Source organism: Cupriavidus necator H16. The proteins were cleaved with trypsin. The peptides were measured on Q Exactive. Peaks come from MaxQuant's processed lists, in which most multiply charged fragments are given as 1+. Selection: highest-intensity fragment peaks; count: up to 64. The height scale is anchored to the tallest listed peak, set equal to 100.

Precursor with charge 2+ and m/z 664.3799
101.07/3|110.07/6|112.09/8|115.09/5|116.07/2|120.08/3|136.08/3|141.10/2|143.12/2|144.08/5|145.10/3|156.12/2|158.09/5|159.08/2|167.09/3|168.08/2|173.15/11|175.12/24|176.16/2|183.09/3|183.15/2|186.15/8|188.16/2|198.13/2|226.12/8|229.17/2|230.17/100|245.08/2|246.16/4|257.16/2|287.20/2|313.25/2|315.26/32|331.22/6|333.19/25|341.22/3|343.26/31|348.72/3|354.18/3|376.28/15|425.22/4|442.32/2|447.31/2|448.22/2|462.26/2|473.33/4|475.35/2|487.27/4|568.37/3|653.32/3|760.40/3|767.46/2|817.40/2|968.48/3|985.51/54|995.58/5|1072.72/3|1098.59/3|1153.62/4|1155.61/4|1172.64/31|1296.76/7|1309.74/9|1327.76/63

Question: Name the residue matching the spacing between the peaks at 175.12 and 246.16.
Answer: The observed gap, 71.04, agrees with the residue mass of alanine (A), 71.04.

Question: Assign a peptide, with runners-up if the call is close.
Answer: (+229.16)-IPQQALDSAR
Estimated confidence: 99%

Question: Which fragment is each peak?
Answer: 230.17 (tag ion), 1327.76 (prec), 985.51 (y9), 315.26 (a1), 343.26 (b1), 333.19 (y3), 175.12 (y1), 112.09 (imm R-17), 158.09 (y1-17), 995.58 (b7), 246.16 (y2), 425.22 (int. PQQA), 101.07 (imm Q), 354.18 (int. PQQ), 760.40 (y7), 968.48 (y9-17), 653.32 (int. PQQALD), 568.37 (b3), 767.46 (b5), 448.22 (y4)

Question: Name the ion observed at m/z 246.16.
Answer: Identity of m/z 246.16: y2 - the last 2 residues (AR), charge 1+.